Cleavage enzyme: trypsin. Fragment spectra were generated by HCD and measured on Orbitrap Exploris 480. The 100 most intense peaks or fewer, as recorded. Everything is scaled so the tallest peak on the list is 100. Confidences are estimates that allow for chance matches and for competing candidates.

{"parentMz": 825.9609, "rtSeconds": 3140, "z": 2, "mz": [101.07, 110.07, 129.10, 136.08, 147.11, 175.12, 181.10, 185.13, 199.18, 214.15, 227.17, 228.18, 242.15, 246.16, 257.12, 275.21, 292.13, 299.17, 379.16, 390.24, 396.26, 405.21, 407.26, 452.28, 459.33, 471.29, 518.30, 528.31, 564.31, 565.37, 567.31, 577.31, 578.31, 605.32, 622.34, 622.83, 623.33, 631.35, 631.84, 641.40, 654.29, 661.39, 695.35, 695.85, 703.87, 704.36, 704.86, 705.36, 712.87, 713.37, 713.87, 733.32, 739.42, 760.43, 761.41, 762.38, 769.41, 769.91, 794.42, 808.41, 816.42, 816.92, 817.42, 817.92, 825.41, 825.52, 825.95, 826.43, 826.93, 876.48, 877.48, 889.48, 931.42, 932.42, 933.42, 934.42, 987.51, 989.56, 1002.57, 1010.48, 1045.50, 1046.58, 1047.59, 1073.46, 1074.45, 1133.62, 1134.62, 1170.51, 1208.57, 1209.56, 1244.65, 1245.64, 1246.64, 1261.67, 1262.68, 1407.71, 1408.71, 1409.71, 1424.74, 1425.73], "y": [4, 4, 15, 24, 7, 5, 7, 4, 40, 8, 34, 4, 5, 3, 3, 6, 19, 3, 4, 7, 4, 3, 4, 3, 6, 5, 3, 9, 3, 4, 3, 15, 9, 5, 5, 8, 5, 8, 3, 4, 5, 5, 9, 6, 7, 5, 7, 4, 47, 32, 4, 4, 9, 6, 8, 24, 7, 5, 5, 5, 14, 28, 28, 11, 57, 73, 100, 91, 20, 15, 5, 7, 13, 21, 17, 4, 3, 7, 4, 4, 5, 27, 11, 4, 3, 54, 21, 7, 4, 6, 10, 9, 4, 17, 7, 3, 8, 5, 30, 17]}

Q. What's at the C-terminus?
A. Lysine (K).

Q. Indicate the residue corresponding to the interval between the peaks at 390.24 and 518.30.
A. For a gap of 128.06, the match is glutamine (Q), with residue mass 128.06.

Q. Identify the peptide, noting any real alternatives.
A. IIYQSGLNTSDALKK
Est. probability: 99%
Other contenders: none close

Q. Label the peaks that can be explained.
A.
ion	m/z
imm(Q)	101.07
y1-H2O+	129.10
imm(Y)	136.08
y1+	147.11
internal AL	185.13
a2+	199.18
b2+	227.17
b2+ M+1	228.18
y2+	275.21
internal YQ	292.13
internal YQS	379.16
b3+	390.24
y4+	459.33
b4+	518.30
y11++	567.31
y12-H2O++	622.34
y12-NH3++	622.83
y12-NH3++ M+1	623.33
y12++	631.35
y6+	661.39
y13-H2O++	703.87
y13++	712.87
y13++ M+1	713.37
y13++ M+2	713.87
y14++	769.41
y14++ M+1	769.91
p++	825.95
y8+	876.48
y8+ M+1	877.48
b8+	889.48
y9+	989.56
y10+	1046.58
y10+ M+1	1047.59
y11+	1133.62
y11+ M+1	1134.62
y12-NH3+	1244.65
y12+	1261.67
y12+ M+1	1262.68
y13-NH3+	1407.71
y13+	1424.74
y13+ M+1	1425.73
Probable co-eluting peptide: QIYDQLETGKVEAR/2 at m/z 825.43, with y1+ 175.12, b2+ 242.15, y2+ 246.16, b3+ 405.21, y7+ 760.43, y11+ 1245.64, y12+ 1408.71